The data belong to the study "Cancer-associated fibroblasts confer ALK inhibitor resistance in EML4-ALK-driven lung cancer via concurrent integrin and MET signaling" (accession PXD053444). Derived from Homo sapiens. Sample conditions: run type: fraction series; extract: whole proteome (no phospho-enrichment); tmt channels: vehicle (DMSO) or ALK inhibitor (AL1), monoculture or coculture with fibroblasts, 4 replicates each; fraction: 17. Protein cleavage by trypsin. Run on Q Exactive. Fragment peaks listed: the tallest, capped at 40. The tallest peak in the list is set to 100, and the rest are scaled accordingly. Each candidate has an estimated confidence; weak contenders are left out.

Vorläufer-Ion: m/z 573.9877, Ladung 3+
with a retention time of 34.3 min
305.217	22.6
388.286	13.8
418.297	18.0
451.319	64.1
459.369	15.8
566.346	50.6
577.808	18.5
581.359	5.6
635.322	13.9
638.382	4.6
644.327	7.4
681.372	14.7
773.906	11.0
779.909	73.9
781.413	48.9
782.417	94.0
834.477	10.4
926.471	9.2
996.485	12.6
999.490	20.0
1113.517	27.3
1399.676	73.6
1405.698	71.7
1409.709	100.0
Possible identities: {"[TMTpro]-LYGRGSTDDK[TMTpro]": 0.99}
Chemical formula: C62[13C]14H124N16[15N]4O24
Calculated monoisotopic mass: 1718.9448 Da
Mass error: -2.1 ppm
Explained intensity: 38%
Observed mass: 1718.941 Da
Order taken from the database: G5-S6
Peaks accounted for:
m/z 418.297: b1
m/z 451.319: y1
m/z 566.346: y2
m/z 577.808: b8++
m/z 581.359: b2
m/z 635.322: b9++
m/z 638.382: b3
m/z 681.372: y3
m/z 782.417: y4
m/z 834.477: b5-NH3
m/z 926.471: y6